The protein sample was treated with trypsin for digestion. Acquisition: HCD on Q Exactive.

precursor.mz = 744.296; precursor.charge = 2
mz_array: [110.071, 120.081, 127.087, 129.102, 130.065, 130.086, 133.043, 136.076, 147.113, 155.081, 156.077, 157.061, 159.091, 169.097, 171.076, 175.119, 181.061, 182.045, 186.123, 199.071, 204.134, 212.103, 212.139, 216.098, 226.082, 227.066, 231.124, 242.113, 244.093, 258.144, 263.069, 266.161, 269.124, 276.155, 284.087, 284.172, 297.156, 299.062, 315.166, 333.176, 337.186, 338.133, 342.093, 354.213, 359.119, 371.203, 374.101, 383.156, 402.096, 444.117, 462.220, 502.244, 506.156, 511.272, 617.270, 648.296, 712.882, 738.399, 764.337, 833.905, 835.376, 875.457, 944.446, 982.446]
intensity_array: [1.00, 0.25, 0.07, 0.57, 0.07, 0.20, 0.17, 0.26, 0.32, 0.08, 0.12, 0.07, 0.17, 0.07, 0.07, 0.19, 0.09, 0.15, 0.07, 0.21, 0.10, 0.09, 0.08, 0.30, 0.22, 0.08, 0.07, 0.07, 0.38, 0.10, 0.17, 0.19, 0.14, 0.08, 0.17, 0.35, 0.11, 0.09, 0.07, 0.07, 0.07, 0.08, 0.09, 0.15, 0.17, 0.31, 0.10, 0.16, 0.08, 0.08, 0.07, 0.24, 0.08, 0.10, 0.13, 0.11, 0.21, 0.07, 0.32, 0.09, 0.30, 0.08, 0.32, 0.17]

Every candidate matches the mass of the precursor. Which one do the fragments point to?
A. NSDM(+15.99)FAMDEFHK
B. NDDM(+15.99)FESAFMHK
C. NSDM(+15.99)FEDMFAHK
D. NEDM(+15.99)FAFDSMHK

D fits best.

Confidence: 90%
Peak annotations:
- 110.07: imm H
- 120.08: imm F
- 129.10: y1-H2O
- 130.09: y1-NH3
- 147.11: y1
- 216.10: a2
- 226.08: b2-H2O
- 227.07: b2-NH3
- 244.09: b2
- 263.07: internal-DM(+15.99)
- 266.16: y2-H2O
- 284.17: y2
- 342.09: b3-NH3
- 359.12: b3
- 502.24: y4
- 506.16: b4
- 617.27: y5
- 764.34: y6
- 835.38: y7
- 982.45: y8
Probably co-isolated: GPNIAISTAC(+57.02)TTGLHNIGHAAR (3+, m/z 744.71): b2 155.08, y1 175.12, b3 269.12, y5 511.27, y7 738.40, y8 875.46